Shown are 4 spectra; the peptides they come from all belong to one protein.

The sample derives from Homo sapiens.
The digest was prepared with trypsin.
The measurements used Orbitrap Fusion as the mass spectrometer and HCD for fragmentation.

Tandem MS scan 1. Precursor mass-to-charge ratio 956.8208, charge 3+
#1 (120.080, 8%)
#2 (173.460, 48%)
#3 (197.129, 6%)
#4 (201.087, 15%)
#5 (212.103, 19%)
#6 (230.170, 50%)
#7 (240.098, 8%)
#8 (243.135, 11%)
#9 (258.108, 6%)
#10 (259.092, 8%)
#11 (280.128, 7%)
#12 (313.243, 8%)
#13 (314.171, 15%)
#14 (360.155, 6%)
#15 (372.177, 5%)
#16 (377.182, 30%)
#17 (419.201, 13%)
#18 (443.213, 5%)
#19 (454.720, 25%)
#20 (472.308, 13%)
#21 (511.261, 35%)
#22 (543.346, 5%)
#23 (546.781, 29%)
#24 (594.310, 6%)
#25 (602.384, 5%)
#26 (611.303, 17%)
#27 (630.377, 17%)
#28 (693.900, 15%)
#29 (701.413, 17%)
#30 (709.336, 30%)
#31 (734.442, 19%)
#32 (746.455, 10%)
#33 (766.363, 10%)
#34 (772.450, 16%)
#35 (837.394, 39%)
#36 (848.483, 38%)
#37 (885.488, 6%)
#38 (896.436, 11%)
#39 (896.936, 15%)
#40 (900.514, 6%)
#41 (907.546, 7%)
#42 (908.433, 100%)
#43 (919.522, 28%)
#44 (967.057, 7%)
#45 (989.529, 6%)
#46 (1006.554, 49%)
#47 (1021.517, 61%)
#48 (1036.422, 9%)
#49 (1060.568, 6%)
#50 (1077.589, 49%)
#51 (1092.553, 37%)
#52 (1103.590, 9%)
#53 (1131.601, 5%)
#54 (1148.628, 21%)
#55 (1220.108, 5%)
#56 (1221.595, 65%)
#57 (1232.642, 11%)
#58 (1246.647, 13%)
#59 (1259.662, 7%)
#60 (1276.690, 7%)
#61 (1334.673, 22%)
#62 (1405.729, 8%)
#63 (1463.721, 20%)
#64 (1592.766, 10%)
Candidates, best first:
* [TMT6plex]-YSNDGAALAELEEQAASANK[TMT6plex]PNF (confident, 99%)
Matched peaks:
mz,ion
120.080,immonium F
201.087,AE internal
212.103,PN internal
230.170,tag ion
240.098,EQ-H2O internal
243.135,EL internal
258.108,EQ internal
259.092,EE internal
280.128,y2
314.171,LAE internal
360.155,y3-NH3
372.177,ELE internal
377.182,y3
443.213,AELE internal
472.308,NK[TMT6plex] internal
543.346,ANK[TMT6plex] internal
594.310,b3
630.377,SANK[TMT6plex] internal
709.336,b4
734.442,y4
766.363,b5
837.394,b6
848.483,y5
908.433,b7
919.522,y6
989.529,y7-NH3
1006.554,y7
1021.517,b8
1060.568,y8-NH3
1077.589,y8
1092.553,b9
1131.601,y9-NH3
1148.628,y9
1221.595,b10
1246.647,b20 2+
1259.662,y10-NH3
1276.690,y10
1334.673,b11
1405.729,y11
1463.721,b12
1592.766,b13

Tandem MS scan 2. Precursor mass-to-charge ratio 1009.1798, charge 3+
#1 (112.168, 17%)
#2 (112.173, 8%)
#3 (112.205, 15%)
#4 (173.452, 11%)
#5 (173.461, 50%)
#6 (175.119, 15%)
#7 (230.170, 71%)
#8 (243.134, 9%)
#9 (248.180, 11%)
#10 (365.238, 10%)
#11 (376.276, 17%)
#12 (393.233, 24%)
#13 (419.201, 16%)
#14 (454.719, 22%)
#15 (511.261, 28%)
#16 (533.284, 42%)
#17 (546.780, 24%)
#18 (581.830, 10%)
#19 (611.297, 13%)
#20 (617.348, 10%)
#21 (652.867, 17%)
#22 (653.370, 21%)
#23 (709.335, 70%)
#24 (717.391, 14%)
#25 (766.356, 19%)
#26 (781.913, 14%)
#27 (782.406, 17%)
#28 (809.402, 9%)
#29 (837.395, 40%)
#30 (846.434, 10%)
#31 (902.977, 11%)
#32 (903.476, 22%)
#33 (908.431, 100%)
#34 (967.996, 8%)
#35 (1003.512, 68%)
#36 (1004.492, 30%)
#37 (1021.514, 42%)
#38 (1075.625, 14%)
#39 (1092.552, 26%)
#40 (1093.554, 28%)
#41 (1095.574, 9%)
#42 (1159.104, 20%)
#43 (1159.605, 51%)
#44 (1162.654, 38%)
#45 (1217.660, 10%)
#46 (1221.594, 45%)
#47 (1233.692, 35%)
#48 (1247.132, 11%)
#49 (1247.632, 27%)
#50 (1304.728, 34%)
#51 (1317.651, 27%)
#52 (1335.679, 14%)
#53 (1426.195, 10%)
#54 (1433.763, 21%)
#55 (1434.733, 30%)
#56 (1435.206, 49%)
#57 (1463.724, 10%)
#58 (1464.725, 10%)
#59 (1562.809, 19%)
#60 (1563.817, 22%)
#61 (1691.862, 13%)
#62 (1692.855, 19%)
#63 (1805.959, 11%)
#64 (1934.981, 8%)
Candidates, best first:
* [TMT6plex]-YSNDGAALAELEEQ[Deamidated]AASANK[TMT6plex]PNFR (confident, 99%)
Matched peaks:
mz,ion
175.119,y1
230.170,tag ion
243.134,EL internal
365.238,a1
393.233,b1
419.201,y3-NH3
533.284,y4
581.830,y8 2+
617.348,y9 2+
652.867,y10 2+
653.370,y10 2+ M+1
709.335,b4
717.391,y11 2+
766.356,b5
781.913,y12 2+
809.402,a6
837.395,b6
846.434,y13 2+
902.977,y14 2+
903.476,y14 2+ M+1
908.431,b7
1003.512,p-NH3 3+
1004.492,b8-NH3
1021.514,b8
1075.625,y7
1092.552,b9
1093.554,b9 M+1
1159.104,y20 2+
1159.605,y20 2+ M+1
1162.654,y8
1221.594,b10
1233.692,y9
1247.132,b20 2+
1247.632,b20 2+ M+1
1304.728,y10
1317.651,b11-NH3
1433.763,y11
1463.724,b12
1464.725,b12 M+1
1562.809,y12
1563.817,y12 M+1
1691.862,y13
1692.855,y13 M+1

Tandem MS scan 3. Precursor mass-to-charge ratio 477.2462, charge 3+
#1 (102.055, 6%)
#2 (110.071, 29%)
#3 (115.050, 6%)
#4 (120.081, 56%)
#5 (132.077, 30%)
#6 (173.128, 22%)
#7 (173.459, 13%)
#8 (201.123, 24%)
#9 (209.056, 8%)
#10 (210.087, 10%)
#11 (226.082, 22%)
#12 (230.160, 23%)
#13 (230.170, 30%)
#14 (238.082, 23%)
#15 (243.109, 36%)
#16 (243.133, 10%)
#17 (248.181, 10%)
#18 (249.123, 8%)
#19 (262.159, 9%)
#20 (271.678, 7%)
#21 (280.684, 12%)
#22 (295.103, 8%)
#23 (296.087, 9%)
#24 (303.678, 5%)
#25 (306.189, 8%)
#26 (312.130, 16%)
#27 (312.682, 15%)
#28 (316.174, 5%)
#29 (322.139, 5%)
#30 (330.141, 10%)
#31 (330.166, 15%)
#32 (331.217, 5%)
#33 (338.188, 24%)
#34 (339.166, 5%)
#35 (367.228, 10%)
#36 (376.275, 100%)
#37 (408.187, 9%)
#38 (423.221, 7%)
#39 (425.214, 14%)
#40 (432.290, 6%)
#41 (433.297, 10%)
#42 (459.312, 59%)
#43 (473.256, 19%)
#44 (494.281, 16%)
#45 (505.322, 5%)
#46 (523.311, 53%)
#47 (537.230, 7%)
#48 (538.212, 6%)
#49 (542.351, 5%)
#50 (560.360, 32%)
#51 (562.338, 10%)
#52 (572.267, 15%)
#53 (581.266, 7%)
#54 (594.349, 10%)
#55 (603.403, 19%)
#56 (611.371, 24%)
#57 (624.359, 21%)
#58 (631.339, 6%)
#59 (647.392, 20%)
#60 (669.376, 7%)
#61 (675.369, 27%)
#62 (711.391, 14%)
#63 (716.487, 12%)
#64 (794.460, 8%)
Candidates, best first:
* NQSLEFSTM[Oxidation]K[TMT6plex] (confident, 99%)
Matched peaks:
mz,ion
102.055,immonium E
120.081,immonium F
226.082,b2-NH3
230.160,y2-CH4SO 2+
230.170,tag ion
243.109,b2
262.159,y2 2+
280.684,y3-CH4SO 2+
303.678,y3-H2O 2+
312.130,b3-H2O
312.682,y3 2+
330.141,b3
330.166,SLE internal
376.275,y1
425.214,b4-H2O
459.312,y2-CH4SO
523.311,y2
560.360,y3-CH4SO
572.267,b5
624.359,y3
647.392,y4-CH4SO
711.391,y4
794.460,y5-CH4SO

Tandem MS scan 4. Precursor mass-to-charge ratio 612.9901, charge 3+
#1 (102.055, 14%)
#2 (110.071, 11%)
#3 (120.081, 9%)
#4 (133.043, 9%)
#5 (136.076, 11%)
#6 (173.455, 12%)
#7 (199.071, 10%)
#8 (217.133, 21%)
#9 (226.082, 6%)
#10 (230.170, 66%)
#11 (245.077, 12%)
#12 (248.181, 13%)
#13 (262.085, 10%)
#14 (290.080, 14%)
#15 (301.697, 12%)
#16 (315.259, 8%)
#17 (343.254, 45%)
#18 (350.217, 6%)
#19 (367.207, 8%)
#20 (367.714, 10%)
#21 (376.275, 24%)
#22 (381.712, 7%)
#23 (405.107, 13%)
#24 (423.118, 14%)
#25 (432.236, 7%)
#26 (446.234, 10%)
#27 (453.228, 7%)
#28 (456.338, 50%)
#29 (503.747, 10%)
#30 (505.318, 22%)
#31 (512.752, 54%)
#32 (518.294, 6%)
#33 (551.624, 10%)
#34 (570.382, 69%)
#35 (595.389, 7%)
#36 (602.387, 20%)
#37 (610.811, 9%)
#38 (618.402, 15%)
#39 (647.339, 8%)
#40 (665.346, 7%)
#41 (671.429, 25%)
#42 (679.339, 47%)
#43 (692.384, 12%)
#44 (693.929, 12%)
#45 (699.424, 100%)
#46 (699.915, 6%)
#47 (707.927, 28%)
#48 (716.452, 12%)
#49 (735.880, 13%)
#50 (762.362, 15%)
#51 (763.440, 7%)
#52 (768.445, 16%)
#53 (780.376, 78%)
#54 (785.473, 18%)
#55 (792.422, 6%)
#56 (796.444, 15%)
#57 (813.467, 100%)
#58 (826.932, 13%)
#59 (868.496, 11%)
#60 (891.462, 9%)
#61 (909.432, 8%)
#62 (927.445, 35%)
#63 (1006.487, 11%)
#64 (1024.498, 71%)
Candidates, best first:
* [TMT6plex]-LLNENPFK[TMT6plex]C[Carbamidomethyl]ED (confident, 99%)
Matched peaks:
mz,ion
102.055,immonium E
120.081,immonium F
133.043,immonium C(cam)
230.170,tag ion
245.077,y2-H2O
262.085,C[Carbamidomethyl]E-CO internal
290.080,C[Carbamidomethyl]E internal
315.259,a1
343.254,b1
405.107,y3-H2O
423.118,y3
456.338,b2
503.747,y6-H2O 2+
512.752,y6 2+
518.294,K[TMT6plex]C[Carbamidomethyl] internal
570.382,b3
602.387,PFK[TMT6plex] internal
647.339,K[TMT6plex]C[Carbamidomethyl]E internal
671.429,a4
699.424,b4
707.927,b8 2+
762.362,y4-H2O
780.376,y4
785.473,a5
796.444,b5-NH3
813.467,b5
891.462,PFK[TMT6plex]C[Carbamidomethyl]E internal
909.432,y5-H2O
927.445,y5
1006.487,y6-H2O
1024.498,y6

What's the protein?
A-kinase anchor protein 4 (AKAP4, Q5JQC9).

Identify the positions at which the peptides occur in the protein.
NQSLEFSTMK (462-471), LLNENPFKCED (637-647), YSNDGAALAELEEQAASANKPNF (714-736), YSNDGAALAELEEQAASANKPNFR (714-737).

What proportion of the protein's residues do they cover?
Of 854 residues, they cover 45 (5%).